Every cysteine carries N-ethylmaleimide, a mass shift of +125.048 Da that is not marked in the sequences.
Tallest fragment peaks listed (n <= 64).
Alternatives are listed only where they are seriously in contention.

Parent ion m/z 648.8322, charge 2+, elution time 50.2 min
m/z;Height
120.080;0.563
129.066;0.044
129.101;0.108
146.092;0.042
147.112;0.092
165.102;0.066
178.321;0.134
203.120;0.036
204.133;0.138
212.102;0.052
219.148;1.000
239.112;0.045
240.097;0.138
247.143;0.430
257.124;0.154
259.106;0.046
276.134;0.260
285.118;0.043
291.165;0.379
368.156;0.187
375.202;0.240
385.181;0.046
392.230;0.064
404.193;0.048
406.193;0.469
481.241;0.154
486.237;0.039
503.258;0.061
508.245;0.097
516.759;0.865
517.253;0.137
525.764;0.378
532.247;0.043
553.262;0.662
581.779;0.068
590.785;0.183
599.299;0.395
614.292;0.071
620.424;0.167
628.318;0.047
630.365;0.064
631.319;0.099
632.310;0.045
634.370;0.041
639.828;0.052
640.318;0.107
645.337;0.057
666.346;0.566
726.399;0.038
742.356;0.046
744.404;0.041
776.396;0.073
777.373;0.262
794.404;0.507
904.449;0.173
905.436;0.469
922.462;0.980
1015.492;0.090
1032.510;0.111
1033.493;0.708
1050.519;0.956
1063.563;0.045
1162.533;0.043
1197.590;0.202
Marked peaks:
y1 +K: 147.112
y2 +G: 204.133
y3 +S: 291.165
y4 +D: 406.193
y5 +F: 553.262
y6 +L: 666.346
y7 +Q: 794.404
y8 +Q: 922.462
y9 +Q: 1050.519
y9²⁺: 525.764
y10 +F: 1197.590
y10²⁺: 599.299
b2 +VF: 247.143
b3 +Q: 375.202
b4 +Q: 503.258
b5 +Q: 631.319
b6 +L: 744.404
y1-H2O: 129.101
y7-H2O: 776.396
y7-NH3: 777.373
y8-H2O: 904.449
y8-NH3: 905.436
y9-H2O: 1032.510
y9-NH3: 1033.493
y9-H2O²⁺: 516.759
y9-NH3²⁺: 517.253
y10-NH3²⁺: 590.785
b4-NH3: 486.237
b5-NH3: 614.292
b6-H2O: 726.399
a2: 219.148
precursor-H2O²⁺: 639.828
precursor-NH3²⁺: 640.318
internal-QQ: 257.124
internal-FQ: 276.134
internal-QQQ: 385.181
internal-FQQ: 404.193
internal-FQQQ: 532.247
imm. F: 120.080
Peptide matches:
1. VFQQQLFDSGK | 99%
Chemical formula: C59H89N15O18
Calculated monoisotopic mass: 1295.6510 Da
Neutral mass: 1295.650 Da

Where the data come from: The study's record names Yarrowia lipolytica and Rhodotorula toruloides. The sample: strain: IFO0880; material: cells; method: label-free data-dependent acquisition, Orbitrap Fusion Lumos. Digest: trypsin. Fragmented by HCD.